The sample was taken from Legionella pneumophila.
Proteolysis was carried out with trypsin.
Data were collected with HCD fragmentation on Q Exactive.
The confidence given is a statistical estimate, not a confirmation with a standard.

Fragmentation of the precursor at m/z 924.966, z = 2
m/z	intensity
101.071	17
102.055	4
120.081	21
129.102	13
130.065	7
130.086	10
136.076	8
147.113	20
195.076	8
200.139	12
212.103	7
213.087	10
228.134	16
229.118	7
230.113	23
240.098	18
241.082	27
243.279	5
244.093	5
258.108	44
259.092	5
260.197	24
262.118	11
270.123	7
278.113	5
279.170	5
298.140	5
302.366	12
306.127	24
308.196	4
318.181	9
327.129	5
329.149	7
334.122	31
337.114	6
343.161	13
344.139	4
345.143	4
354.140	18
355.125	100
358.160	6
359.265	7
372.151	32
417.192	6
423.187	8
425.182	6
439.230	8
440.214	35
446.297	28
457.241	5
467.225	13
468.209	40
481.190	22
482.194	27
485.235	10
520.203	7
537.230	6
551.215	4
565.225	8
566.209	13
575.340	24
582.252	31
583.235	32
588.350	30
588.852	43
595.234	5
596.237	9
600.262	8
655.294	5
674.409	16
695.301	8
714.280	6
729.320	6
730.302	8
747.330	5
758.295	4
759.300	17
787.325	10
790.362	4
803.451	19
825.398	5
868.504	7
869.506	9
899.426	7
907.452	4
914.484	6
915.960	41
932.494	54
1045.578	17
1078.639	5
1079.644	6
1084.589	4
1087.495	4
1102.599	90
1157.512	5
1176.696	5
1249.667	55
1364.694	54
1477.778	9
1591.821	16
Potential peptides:
#1 QENLDFGIEEVESVIK: firm, 99%
Chemical formula: C81H129N19O30; Theoretical neutral mass: 1847.9153 Da; Matched intensity: 68%; Bond coverage: 14 of 15
Peaks accounted for: 355.125: b3-NH3; 1102.599: y10; 1249.667: y11; 1364.694: y12; 932.494: y8; 258.108: b2; 915.960: parent-H2O++; 468.209: b4-NH3; 372.151: b3; 583.235: b5-NH3; 582.252: b5-H2O; 446.297: y4; 241.082: b2-NH3; 260.197: y2; 575.340: y5; 230.113: a2; 120.081: Imm-F; 147.113: y1; 803.451: y7; 354.140: b3-H2O; 240.098: b2-H2O; 1045.578: y9; 101.071: a1; 1591.821: y14; 674.409: y6; 228.134: int. NL; 129.102: y1-H2O; 467.225: b4-H2O; 343.161: int. NLD; 200.139: int. NL-CO; 787.325: b7-NH3; 485.235: b4; 130.086: y1-NH3; 1477.778: y13; 318.181: int. FGI; 600.262: b5; 730.302: b6-NH3; 359.265: y3; 229.118: int. LD; 899.426: b8-H2O; 914.484: y8-H2O; 729.320: b6-H2O; 358.160: int. EEV; 1157.512: b10-H2O; 244.093: int. EN; 747.330: b6; 259.092: int. EE; 457.241: a4; 1084.589: y10-H2O; 102.055: Imm-E